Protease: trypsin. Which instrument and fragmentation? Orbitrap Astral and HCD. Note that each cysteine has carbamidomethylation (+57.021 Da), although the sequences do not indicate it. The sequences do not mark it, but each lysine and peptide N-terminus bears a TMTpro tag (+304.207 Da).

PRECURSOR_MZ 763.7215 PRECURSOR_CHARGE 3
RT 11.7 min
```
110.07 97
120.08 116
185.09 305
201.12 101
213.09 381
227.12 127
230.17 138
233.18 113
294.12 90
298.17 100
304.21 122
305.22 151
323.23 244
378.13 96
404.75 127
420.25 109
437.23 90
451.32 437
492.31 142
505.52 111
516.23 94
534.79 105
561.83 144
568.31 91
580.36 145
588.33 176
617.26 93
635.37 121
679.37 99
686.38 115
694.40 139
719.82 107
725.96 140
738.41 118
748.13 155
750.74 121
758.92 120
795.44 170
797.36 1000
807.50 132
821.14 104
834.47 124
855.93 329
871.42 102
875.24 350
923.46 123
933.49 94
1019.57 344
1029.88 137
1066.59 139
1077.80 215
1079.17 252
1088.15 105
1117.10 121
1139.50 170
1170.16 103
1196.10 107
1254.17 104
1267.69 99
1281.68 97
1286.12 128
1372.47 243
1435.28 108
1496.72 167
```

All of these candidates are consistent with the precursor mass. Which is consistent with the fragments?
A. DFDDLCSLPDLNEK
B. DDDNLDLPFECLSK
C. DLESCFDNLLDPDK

A

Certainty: 0.99
Assigned peaks: y1 451.32 | y2 580.36 | y3 694.40 | y4 807.50 | y6 1019.57 | b1 420.25 | b4 797.36 | b7-H2O 1139.50 | internal FDD 378.13 | imm. F 120.08 | tag ion 305.22